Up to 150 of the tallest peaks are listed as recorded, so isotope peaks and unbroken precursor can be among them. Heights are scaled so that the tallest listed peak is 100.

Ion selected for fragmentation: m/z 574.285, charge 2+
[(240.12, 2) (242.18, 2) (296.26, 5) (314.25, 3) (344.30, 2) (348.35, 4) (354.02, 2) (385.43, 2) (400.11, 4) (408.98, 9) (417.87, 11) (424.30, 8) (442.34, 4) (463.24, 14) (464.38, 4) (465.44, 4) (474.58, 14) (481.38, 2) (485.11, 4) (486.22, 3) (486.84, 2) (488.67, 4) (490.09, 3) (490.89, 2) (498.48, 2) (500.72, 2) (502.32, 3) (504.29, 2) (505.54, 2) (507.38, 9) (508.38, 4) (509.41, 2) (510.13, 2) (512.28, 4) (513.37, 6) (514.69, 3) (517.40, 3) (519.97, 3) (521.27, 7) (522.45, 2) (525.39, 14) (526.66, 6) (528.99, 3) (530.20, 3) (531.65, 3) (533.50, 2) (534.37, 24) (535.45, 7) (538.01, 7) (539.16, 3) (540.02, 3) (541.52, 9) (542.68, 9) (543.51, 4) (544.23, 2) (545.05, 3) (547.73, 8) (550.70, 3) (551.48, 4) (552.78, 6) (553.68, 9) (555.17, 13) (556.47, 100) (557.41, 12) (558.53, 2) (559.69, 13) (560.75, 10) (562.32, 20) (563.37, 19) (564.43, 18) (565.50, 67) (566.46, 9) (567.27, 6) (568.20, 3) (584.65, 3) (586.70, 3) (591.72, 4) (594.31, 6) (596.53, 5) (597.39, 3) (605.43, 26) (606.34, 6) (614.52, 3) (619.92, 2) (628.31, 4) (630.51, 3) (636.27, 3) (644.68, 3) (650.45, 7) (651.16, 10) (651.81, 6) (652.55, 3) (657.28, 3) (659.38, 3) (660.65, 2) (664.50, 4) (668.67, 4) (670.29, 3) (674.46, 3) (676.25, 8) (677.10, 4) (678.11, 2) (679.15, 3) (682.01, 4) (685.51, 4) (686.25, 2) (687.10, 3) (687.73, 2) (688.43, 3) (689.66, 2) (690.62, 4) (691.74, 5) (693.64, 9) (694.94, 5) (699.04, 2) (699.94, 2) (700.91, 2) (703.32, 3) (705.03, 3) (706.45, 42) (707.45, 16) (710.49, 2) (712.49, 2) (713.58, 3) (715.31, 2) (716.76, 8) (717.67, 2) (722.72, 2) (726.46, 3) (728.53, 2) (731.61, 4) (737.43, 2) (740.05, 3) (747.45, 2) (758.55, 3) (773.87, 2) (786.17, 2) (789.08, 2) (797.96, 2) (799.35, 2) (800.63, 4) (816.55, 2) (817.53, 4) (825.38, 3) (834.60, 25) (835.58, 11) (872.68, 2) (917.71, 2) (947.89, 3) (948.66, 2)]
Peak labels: b3-H2O = 296.26; b3 = 314.25; y4 = 348.35; y9-H2O²⁺ = 408.98; y9²⁺ = 417.87; b4-H2O = 424.30; b4 = 442.34; y5 = 463.24; y5 M+1 = 464.38; y10²⁺ = 474.58; b5-H2O = 525.39; y6 = 534.37; y6 M+1 = 535.45; precursor-H2O²⁺ = 565.50; y7 = 605.43; y7 M+1 = 606.34; b7 = 685.51; y8-H2O = 688.43; y8 = 706.45; y8 M+1 = 707.45; y9 = 834.60; y9 M+1 = 835.58
Candidates:
1. EAIQTAADGGSK [0.99]
Modifications: none; Formula: C46H78N14O20; Theoretical neutral mass: 1146.5517 Da; Explained intensity: 34%; Cleavages seen: 7 of 11; Measured neutral mass: 1146.555 Da; Order taken from the database: E1-A2, G9-K12

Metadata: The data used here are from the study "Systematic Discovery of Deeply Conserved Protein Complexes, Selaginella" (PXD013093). Organism of origin: Selaginella moellendorffii. Proteins were digested with trypsin. Note that the instrument was Orbitrap Fusion Lumos. Fragment tolerance: 0.5 m/z.